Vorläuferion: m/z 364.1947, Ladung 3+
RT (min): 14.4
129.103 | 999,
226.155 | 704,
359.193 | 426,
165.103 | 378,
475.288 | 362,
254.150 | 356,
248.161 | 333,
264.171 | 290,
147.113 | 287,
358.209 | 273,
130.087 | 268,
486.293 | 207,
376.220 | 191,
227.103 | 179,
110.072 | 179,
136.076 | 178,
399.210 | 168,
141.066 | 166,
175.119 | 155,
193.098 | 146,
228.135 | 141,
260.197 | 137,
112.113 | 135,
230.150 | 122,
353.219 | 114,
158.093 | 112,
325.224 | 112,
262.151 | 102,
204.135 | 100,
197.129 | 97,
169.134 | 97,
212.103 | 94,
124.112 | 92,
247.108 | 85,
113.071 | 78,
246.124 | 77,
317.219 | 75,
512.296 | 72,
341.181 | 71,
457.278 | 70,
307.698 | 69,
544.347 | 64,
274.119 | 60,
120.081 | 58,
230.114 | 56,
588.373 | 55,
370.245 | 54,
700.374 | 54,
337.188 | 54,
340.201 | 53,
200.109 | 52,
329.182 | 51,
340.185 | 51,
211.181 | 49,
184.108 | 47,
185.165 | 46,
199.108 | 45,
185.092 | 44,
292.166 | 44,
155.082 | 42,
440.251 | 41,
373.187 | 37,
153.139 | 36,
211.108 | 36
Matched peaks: y1 = 175.119; y2 = 262.151; y3 = 399.210; y3^2 = 200.109; y4 = 512.296; y6 = 700.374; y1-NH3 = 158.093; b2-H2O = 274.119; b3-H2O = 373.187; H immonium = 110.072; Y immonium = 136.076
Sequences that fit:
1. QYVSTIHSR, probability 0.90
PTMs: none
Molecular formula: C47H75N15O15
Calculated mass: 1089.5567 Da
Precursor mass error: +5.1 ppm
Backbone bonds with an ion: 5 of 8
From protein: MKIAA0225 protein (Nup205, Q6ZQG1)
Protein positions: 364-372
Taxon: Mus musculus
Observed mass: 1089.562 Da
Order taken from the database: Q1-V3, S4-T5

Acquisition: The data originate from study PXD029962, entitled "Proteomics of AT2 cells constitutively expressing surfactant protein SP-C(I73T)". The sample analysed here came from Mus musculus. Experimental condition: strain: C57BL/6J; material: isolated lung alveolar type 2 cells; genotype: Sftpc I73T knock-in (I73T/CreERT). Proteolysis: trypsin. MS2 spectra: HCD, acquired on Q Exactive HF.